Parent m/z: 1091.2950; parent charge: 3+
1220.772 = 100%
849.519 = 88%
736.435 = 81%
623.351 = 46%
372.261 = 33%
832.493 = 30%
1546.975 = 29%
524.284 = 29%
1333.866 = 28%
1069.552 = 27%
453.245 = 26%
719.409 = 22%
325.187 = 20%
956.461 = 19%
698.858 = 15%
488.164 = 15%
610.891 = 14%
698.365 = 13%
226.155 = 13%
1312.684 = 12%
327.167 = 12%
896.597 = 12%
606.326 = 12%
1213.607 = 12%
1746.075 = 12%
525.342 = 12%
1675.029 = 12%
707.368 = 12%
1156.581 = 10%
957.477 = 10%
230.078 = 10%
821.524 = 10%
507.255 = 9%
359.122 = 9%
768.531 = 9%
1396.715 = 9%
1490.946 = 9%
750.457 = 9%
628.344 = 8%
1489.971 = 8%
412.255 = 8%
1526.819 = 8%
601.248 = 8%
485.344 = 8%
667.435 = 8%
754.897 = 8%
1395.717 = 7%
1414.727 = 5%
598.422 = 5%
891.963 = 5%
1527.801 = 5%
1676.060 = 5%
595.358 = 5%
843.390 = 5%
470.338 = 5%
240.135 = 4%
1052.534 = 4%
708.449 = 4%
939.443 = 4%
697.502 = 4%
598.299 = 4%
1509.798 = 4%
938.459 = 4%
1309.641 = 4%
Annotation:
372.26	y3 +PKK
485.34	y4 +L
598.42	y5 +L
697.50	y6 +V
768.53	y7 +A
896.60	y8 +Q
1220.77	y11 +PNI
610.89	y11^2
1333.87	y12 +L
667.44	y12^2
1489.97	y14 +GV
1546.98	y15 +G
1675.03	y16 +Q
1746.08	y17 +A
230.08	b2 +ND
359.12	b3 +E
488.16	b4 +E
601.25	b5 +L
843.39	b7 +NK
956.46	b8 +L
1069.55	b9 +L
1156.58	b10 +S
1213.61	b11 +G
1312.68	b12 +V
707.37	b13^2 +T
1526.82	b14 +I
891.96	b17^2 +AQG
708.45	y13-NH3^2
938.46	b8-H2O
939.44	b8-NH3
1052.53	b9-NH3
598.30	b11-H2O^2
1395.72	b13-H2O
1396.72	b13-NH3
698.37	b13-H2O^2
698.86	b13-NH3^2
1509.80	b14-NH3
754.90	b14-H2O^2
226.16	internal-PK
325.19	internal-LPN
412.26	internal-IQAV
453.25	internal-PNIQ
524.28	internal-PNIQA
623.35	internal-PNIQAV
Leading candidate: NDEELNKLLSGVTIAQGGVLPNIQAVLLPKK - very strong
Theoretical neutral mass: 3270.8551 Da
Error: +2.5 ppm
Intensity explained: 66%
Source protein: Histone H2A (DPMN_003382, A0A9D4NJW2)
Protein positions: 89-119
Protein's organism: Dreissena polymorpha
Precursor neutral mass: 3270.863 Da

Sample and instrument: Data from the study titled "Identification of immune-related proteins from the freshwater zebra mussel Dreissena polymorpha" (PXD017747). The sample under study is from Dreissena polymorpha. Digest: trypsin. Acquisition instrument: Q Exactive HF.